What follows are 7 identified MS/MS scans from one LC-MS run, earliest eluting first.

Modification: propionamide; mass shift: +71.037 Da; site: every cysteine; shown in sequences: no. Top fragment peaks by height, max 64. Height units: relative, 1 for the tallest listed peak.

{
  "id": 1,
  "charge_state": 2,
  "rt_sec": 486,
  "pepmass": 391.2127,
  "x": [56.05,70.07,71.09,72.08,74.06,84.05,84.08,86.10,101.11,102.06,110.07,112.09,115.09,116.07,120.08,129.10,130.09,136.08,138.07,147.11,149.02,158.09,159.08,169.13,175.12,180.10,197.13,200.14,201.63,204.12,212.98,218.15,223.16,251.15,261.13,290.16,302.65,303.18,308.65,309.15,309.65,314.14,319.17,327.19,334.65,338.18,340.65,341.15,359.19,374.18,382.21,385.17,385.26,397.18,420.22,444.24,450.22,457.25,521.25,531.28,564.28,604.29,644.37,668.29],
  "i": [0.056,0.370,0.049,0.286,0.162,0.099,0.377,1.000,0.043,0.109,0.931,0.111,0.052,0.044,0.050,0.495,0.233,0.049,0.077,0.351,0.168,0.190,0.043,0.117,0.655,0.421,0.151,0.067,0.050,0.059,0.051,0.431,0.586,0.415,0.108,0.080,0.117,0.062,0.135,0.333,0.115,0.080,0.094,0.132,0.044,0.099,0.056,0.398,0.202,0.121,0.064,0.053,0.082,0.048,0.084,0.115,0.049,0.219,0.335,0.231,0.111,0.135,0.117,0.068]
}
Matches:
1) HISPEAK (probable, 95%)
Elemental formula: C34H56N10O11
Monoisotopic mass: 780.4130 Da
Explained intensity: 52%
Identified fragments: 147.11 (y1), 218.15 (y2), 444.24 (y4), 531.28 (y5), 644.37 (y6), 251.15 (b2), 338.18 (b3), 564.28 (b5), 129.10 (y1-H2O), 130.09 (y1-NH3), 200.14 (y2-H2O), 223.16 (a2), 382.21 (prec-H2O^2), 314.14 (SPE internal), 385.17 (SPEA internal), 70.07 (imm P), 84.05 (imm E-H2O), 84.08 (imm K-NH3), 86.10 (imm L/I), 101.11 (imm K), 102.06 (imm E), 110.07 (imm H)

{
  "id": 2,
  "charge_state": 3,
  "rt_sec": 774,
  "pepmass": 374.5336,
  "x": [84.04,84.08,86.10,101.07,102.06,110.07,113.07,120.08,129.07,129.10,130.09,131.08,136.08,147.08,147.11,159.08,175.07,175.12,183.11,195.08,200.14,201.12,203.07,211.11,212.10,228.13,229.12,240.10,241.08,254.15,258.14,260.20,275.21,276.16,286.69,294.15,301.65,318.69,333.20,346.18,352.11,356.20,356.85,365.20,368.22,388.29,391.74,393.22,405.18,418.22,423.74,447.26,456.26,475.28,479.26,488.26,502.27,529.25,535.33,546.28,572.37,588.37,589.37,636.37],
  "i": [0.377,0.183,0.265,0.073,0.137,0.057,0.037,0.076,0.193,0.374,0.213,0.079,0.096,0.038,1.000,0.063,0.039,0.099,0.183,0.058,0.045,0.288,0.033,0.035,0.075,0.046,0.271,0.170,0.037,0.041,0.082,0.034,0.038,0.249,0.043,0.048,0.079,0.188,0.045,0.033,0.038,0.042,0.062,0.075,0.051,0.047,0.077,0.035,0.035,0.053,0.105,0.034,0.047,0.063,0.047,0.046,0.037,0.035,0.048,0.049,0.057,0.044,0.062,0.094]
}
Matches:
1) EQEVTM(+15.99)LKK (confident, 99%)
Elemental formula: C47H84N12O17S
Monoisotopic mass: 1120.5798 Da
Explained intensity: 51%
Identified fragments: 147.11 (y1), 275.21 (y2), 388.29 (y3), 535.33 (y4), 636.37 (y5), 318.69 (y5^2), 368.22 (y6^2), 129.10 (y1-H2O), 130.09 (y1-NH3), 286.69 (y5-CH4SO^2), 423.74 (y7-H2O^2), 488.26 (y8-NH3^2), 240.10 (b2-H2O), 241.08 (b2-NH3), 102.06 (a1), 84.04 (imm E-H2O), 84.08 (imm K-NH3), 86.10 (imm L/I), 101.07 (imm Q)

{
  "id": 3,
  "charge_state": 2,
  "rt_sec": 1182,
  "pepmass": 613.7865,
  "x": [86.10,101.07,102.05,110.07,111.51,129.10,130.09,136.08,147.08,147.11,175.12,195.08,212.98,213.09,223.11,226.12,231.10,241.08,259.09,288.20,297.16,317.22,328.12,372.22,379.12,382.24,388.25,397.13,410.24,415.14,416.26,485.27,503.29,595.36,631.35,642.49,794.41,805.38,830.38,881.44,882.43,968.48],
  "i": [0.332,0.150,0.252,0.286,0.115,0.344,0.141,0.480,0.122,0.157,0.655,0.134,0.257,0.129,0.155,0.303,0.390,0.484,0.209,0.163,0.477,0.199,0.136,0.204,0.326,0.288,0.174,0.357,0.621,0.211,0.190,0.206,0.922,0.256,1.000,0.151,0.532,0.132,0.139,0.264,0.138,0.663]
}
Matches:
1) EESSYQSQIR (confident, 99%)
Elemental formula: C50H79N15O21
Monoisotopic mass: 1225.5575 Da
Explained intensity: 55%
Identified fragments: 175.12 (y1), 288.20 (y2), 416.26 (y3), 503.29 (y4), 631.35 (y5), 794.41 (y6), 881.44 (y7), 968.48 (y8), 259.09 (b2), 241.08 (b2-H2O), 328.12 (b3-H2O), 415.14 (b4-H2O), 102.05 (a1), 231.10 (a2), 86.10 (imm L/I), 101.07 (imm Q), 136.08 (imm Y)

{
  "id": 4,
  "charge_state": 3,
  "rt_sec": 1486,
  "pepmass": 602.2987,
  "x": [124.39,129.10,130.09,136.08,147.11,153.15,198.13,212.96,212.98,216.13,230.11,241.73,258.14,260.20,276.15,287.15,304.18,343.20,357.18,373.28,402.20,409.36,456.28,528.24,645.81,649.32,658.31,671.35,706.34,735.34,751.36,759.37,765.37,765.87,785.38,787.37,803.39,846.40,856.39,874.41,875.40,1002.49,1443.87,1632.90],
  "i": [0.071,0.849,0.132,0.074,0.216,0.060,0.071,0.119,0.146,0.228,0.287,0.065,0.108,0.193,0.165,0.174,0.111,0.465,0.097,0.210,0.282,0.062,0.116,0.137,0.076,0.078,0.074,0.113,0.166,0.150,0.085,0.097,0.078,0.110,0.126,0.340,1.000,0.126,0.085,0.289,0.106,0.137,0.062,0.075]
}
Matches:
1) FRPEQESKPGPFEEK (confident, 99%)
Elemental formula: C81H121N21O26
Monoisotopic mass: 1803.8792 Da
Explained intensity: 64%
Identified fragments: 147.11 (y1), 276.15 (y2), 649.32 (y5), 706.34 (y6), 803.39 (y7), 402.20 (y7^2), 751.36 (y13^2), 304.18 (b2), 787.37 (b6), 874.41 (b7), 1002.49 (b8), 765.37 (b13^2), 129.10 (y1-H2O), 130.09 (y1-NH3), 258.14 (y2-H2O), 785.38 (y7-H2O), 287.15 (b2-NH3), 856.39 (b7-H2O), 759.37 (a6), 216.13 (SK internal), 528.24 (PGPFE internal), 765.87 (b13^2 M+1)

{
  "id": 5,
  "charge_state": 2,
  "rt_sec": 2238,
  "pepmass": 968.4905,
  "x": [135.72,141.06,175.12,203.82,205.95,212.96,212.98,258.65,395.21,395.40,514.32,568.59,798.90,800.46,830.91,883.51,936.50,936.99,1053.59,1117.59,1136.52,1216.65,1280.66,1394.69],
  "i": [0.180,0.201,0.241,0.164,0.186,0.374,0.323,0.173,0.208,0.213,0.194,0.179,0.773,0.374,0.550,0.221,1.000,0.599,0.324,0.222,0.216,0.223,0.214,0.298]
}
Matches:
1) FKHENYGLM(+15.99)PLNSTLR (probable, 90%)
Elemental formula: C86H134N24O25S
Monoisotopic mass: 1934.9673 Da
Explained intensity: 30%
Identified fragments: 175.12 (y1), 800.46 (y7), 1117.59 (y10), 1280.66 (y11), 1394.69 (y12), 830.91 (y14^2), 1136.52 (b9), 395.21 (b3-H2O)

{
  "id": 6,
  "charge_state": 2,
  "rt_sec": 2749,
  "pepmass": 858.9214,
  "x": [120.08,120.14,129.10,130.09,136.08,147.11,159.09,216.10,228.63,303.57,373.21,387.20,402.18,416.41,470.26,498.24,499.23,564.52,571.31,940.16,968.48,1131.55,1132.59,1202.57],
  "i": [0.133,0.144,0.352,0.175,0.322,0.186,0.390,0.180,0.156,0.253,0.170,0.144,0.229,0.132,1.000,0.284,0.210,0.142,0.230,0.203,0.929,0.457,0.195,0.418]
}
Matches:
1) QSWLAYPHYTPPEK (confident, 99%)
Elemental formula: C82H113N19O22
Monoisotopic mass: 1715.8308 Da
Explained intensity: 81%
Identified fragments: 147.11 (y1), 373.21 (y3), 470.26 (y4), 571.31 (y5), 968.48 (y8), 1131.55 (y9), 1202.57 (y10), 216.10 (b2), 402.18 (b3), 129.10 (y1-H2O), 130.09 (y1-NH3), 498.24 (b4-NH3), 387.20 (SWL internal), 499.23 (PHYT internal), 136.08 (imm Y), 159.09 (imm W)

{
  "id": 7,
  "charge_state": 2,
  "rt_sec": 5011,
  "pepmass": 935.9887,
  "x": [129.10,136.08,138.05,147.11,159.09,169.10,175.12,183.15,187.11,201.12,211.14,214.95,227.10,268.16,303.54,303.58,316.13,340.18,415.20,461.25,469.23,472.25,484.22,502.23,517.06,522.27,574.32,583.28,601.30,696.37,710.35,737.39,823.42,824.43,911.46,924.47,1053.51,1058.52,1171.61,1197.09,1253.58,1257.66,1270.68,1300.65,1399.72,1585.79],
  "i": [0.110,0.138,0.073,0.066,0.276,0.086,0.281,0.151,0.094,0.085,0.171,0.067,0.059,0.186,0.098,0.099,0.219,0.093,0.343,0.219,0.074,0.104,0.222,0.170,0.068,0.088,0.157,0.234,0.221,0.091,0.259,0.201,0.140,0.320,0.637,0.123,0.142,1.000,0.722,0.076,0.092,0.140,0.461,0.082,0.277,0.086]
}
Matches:
1) VSVWEVLFSSYLSQAR (confident, 99%)
Elemental formula: C87H131N21O25
Monoisotopic mass: 1869.9625 Da
Explained intensity: 72%
Identified fragments: 175.12 (y1), 461.25 (y4), 574.32 (y5), 737.39 (y6), 824.43 (y7), 911.46 (y8), 1058.52 (y9), 1171.61 (y10), 1270.68 (y11), 1399.72 (y12), 1585.79 (y13), 187.11 (b2), 472.25 (b4), 601.30 (b5), 169.10 (b2-H2O), 268.16 (b3-H2O), 583.28 (b5-H2O), 201.12 (LS internal), 316.13 (WE internal), 415.20 (VWE internal), 502.23 (SVWE internal), 136.08 (imm Y), 159.09 (imm W)

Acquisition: Species: Bos taurus. Sample details: strain: German Holstein; material: kidney cortex and medulla; medium: total mixed ration, 15% crude protein. enzyme=trypsin. Acquisition was done on Q Exactive HF.